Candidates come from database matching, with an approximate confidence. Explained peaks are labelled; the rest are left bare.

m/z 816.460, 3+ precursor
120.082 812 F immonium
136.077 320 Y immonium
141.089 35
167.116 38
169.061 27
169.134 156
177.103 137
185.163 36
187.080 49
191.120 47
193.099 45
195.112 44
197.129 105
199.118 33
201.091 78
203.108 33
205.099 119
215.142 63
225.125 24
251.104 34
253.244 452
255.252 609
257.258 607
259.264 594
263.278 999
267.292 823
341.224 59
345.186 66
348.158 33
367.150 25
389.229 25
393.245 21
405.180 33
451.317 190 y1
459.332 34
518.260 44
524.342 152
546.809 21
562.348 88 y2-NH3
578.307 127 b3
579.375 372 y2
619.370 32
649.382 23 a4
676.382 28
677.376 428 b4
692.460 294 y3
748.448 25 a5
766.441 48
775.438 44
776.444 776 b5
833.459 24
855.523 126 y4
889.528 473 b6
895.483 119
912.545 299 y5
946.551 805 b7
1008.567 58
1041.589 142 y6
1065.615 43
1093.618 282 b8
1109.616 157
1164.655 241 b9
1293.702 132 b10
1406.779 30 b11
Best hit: (+304.21)-ASDVVLGFAELEGYLQK(+304.21)
Match probability: 0.99
Mods: a TMTpro tag on the N-terminus and a TMTpro tag on K17
Molecular formula: C100[13C]14H181N21[15N]4O33
Calculated monoisotopic mass: 2446.3605 Da
Bonds covered: 14 of 16
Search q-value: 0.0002
Observed mass: 2446.358 Da
Residues the ladder does not order: A1-D3

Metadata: Organism(s): Cricetulus griseus. The study examines how S-sulfocysteine, a cysteine derivative used in feeds, is taken up and metabolized by antibody-producing CHO-K1 GS cells during a fed-batch process. Cells fed cysteine or S-sulfocysteine were sampled over culture days for metabolomics and TMT-based proteomics. These runs are high-pH fractions of one TMT-multiplexed day-10 proteome sample. Sample conditions: run type: fraction series; strain: CHO-K1 GS; material: cells; extract: tryptic peptides, high pH reversed-phase fraction; fraction: fraction 3. The protein sample was treated with trypsin for digestion. Mass spectrometer: timsTOF Pro.